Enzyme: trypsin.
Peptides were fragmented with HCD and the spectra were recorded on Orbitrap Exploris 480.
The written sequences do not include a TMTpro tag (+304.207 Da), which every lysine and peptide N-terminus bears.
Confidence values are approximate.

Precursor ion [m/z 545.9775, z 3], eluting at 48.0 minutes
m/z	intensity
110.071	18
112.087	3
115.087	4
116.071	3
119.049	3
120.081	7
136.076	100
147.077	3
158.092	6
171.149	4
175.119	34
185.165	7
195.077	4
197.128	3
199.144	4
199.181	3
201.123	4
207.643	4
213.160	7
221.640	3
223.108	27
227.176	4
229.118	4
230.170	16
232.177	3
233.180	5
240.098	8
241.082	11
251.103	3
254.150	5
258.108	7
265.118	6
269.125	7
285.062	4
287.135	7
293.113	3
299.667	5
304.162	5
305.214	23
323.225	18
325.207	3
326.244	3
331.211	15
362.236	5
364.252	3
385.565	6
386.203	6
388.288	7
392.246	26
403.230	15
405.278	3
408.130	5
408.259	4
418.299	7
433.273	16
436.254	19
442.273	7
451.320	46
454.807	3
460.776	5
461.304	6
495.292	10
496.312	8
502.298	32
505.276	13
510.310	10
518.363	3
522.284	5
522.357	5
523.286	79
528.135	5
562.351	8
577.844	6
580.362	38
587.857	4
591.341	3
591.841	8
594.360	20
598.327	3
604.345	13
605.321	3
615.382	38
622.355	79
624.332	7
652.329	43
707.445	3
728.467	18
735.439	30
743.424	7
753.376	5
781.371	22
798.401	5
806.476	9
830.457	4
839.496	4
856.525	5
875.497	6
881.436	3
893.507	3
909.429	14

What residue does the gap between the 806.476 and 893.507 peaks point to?
The two peaks differ by 87.031; this matches serine (S), residue mass 87.032.

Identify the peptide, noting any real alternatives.
MSVLASYEK
Reliability: high, 99%

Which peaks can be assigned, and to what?
| m/z | ion |
|---|---|
| 136.076 | immonium Y |
| 185.165 | int VL-28 |
| 213.160 | int VL |
| 223.108 | int SY-28 |
| 251.103 | int SY |
| 265.118 | int YE-28 |
| 293.113 | int YE |
| 305.214 | whole tag |
| 408.259 | a1 |
| 436.254 | b1 |
| 451.320 | y1 |
| 495.292 | a2 |
| 505.276 | b2-18 |
| 523.286 | b2 |
| 562.351 | y2-18 |
| 580.362 | y2 |
| 591.841 | y8-18^2+ |
| 594.360 | a3 |
| 604.345 | b3-18 |
| 622.355 | b3 |
| 707.445 | a4 |
| 735.439 | b4 |
| 743.424 | y3 |
| 806.476 | b5 |
| 830.457 | y4 |
| 875.497 | b6-18 |
| 893.507 | b6 |

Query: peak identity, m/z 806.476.
mz=806.476; ion=b5; description=the first 5 residues (MSVLA), charge 1+

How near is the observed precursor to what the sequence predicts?
Calculated m/z 545.9806 implies an error of -5.6 ppm.

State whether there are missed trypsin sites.
Count: 0.